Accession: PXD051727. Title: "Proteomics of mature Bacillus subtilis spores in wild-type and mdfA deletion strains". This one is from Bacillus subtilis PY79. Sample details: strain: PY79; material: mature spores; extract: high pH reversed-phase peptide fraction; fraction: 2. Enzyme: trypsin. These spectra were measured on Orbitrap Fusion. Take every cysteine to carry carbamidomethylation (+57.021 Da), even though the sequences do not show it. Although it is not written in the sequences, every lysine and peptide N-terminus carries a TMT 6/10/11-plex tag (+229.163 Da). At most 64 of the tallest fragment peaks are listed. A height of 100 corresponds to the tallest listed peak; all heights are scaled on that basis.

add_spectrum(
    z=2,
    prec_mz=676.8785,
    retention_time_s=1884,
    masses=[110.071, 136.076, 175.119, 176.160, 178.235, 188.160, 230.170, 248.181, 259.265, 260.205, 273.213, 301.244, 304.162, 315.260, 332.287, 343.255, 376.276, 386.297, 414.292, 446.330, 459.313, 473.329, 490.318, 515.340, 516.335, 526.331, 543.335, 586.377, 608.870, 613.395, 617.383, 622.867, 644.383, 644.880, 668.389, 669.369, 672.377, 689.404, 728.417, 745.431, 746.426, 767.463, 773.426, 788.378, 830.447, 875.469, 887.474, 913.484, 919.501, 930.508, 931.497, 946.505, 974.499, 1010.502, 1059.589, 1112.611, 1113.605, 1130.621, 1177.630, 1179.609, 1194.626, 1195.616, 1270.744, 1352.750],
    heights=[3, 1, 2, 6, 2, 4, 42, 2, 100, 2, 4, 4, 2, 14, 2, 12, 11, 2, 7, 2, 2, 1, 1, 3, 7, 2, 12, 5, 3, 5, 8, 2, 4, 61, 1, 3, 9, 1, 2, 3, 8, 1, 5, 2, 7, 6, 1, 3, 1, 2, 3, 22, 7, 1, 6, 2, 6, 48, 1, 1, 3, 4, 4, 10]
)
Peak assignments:
- y1, 376.276
- y7, 1010.502
- b1, 343.255
- b2, 414.292
- b3, 543.335
- b4, 672.377
- b5, 773.426
- b6, 830.447
- y2-CH4SO, 459.313
- y3-CH4SO, 516.335
- y4-CH4SO, 617.383
- y5-CH4SO, 746.426
- y6-CH4SO, 875.469
- y7-CH4SO, 946.505
- b7-CH4SO, 913.484
- a1, 315.260
- a2, 386.297
- a3, 515.340
- a4, 644.383
- a5, 745.431
- precursor-CH4SO(2+), 644.880
- precursor, 1352.750
- cleaved tag, 230.170
Sequence: IAEETGM(+15.99)K (secure)
Chemical formula: C52[13C]8H103N11[15N]2O19S | Calculated mass: 1351.7423 Da | Intensity explained: 50% | Bond coverage: 7 of 7 | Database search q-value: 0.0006 | Protein match: Ribonuclease J2 (rnjB, O31760) | Protein positions: 402-409 | Organism: Bacillus subtilis | Observed mass: 1351.742 Da | Order not fixed by the main ion series: none